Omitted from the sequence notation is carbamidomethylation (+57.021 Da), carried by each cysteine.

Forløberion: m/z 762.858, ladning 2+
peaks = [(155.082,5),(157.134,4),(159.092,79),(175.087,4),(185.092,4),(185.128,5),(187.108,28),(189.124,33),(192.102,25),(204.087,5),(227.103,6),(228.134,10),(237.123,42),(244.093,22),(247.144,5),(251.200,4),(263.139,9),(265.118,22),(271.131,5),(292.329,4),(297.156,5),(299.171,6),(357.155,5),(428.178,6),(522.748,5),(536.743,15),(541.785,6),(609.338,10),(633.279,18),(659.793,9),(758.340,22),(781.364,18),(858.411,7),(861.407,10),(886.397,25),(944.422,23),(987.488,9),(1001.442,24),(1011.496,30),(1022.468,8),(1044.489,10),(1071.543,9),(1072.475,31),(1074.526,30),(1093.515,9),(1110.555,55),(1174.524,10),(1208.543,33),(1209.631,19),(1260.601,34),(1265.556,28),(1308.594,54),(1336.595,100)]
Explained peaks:
- y2 +LG, 189.124
- y11, 987.488
- y12 +S, 1074.526
- y13 +W, 1260.601
- b2 +YT, 265.118
- b6, 781.364
- b9 +GPS, 1022.468
- b10 +A, 1093.515
- b11 +D, 1208.543
- b12 +G, 1265.556
- b12(2+), 633.279
- b13 +A, 1336.595
- y4-H2O, 299.171
- b13-H2O(2+), 659.793
- a2, 237.123
- a13, 1308.594
- internal GP, 155.082
- internal AL-CO, 157.134
- internal PS, 185.092
- internal AL, 185.128
- internal ADG, 244.093
- internal PSADG, 428.178
- imm(W), 159.092
Assignment: YTWSSRGPSADGALG
P(correct): 0.99
Elemental formula: C66H97N19O23 | Share of listed intensity explained: 58% | Bonds covered: 9 of 14 | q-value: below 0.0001 | Source protein: Tripeptidyl-peptidase 2 (Tpp2, Q64514) | Organism: Mus musculus | Neutral mass: 1523.701 Da | Order not fixed by the main ion series: Y1-T2, S5-R6, G7-S9, L14-G15

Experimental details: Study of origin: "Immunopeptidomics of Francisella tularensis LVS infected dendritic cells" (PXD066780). Peptides analyzed as is, no protease digest. Recorded on Q Exactive.